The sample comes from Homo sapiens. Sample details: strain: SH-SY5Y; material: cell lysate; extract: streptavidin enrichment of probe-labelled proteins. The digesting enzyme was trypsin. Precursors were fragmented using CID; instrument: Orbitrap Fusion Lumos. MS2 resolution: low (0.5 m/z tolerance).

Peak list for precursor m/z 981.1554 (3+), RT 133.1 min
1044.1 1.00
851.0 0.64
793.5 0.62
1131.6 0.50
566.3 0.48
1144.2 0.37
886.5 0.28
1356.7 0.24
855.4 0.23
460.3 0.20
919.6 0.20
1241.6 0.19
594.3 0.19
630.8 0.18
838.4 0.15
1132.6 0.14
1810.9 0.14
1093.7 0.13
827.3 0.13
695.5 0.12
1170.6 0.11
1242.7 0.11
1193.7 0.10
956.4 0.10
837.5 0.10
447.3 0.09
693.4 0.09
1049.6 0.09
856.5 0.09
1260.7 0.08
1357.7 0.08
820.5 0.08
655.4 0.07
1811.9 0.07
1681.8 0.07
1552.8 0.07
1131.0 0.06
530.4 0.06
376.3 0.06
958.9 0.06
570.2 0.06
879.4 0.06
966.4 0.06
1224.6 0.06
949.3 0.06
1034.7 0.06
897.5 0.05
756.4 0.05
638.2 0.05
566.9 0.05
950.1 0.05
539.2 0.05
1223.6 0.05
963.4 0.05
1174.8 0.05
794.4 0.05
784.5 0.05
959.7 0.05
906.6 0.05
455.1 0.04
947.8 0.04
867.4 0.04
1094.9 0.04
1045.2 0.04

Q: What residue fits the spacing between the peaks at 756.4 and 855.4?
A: The interval measures 99.0 and matches valine (V), residue mass 99.1.

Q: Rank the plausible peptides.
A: VWGNVVTVEWADPVEEPDPEVM[Oxidation]AK[TMT6plex]
Probability: 99%
Next best: none close

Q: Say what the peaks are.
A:
1044.1,y16++
851.0,y13++
793.5,y12++
1131.6,y8
566.3,y8++
1144.2,y18++
886.5,y14++
1356.7,b12
855.4,b8
460.3,y6++
919.6,y6
1241.6,b11
594.3,y3
630.8,y9++
838.4,b8-NH3
1132.6,y8 isotope
1810.9,b16
1093.7,y17++
695.5,y10++
1170.6,b10
1193.7,y19++
837.5,b8-H2O
447.3,y2
693.4,y4
856.5,b8 isotope
1260.7,y9
1357.7,b12 isotope
655.4,b6
1811.9,b16 isotope
1681.8,b15
1552.8,b14
376.3,y1
1224.6,b11-NH3
756.4,b7
539.2,b5-NH3
1223.6,b11-H2O
1174.8,b21++
784.5,y12-H2O++